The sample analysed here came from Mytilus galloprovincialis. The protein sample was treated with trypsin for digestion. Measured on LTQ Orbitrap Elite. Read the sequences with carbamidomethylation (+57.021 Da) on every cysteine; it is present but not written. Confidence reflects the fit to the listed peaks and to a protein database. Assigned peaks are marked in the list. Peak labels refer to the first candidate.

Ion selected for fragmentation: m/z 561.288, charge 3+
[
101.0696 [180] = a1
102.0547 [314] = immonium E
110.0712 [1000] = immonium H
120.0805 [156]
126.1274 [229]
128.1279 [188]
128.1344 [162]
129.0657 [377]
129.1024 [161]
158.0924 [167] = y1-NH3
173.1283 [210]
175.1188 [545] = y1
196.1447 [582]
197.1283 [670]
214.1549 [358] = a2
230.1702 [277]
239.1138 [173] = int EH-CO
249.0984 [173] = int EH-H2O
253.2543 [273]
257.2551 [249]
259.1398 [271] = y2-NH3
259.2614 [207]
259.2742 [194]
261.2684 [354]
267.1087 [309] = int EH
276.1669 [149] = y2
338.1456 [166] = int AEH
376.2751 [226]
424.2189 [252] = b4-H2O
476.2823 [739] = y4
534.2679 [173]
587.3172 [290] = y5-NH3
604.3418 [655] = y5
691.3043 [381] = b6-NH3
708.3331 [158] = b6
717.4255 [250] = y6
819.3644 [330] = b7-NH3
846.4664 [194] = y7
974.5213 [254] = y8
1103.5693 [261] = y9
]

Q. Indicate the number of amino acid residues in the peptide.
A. A total of 14 residues.

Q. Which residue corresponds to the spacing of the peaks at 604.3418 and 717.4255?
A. A residue mass of 113.0841, that of leucine or isoleucine (L/I), matches the observed gap of 113.0837.

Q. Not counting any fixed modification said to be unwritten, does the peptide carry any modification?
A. No modification to report.

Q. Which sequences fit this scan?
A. QIAEHEQEIQSLTR [secure]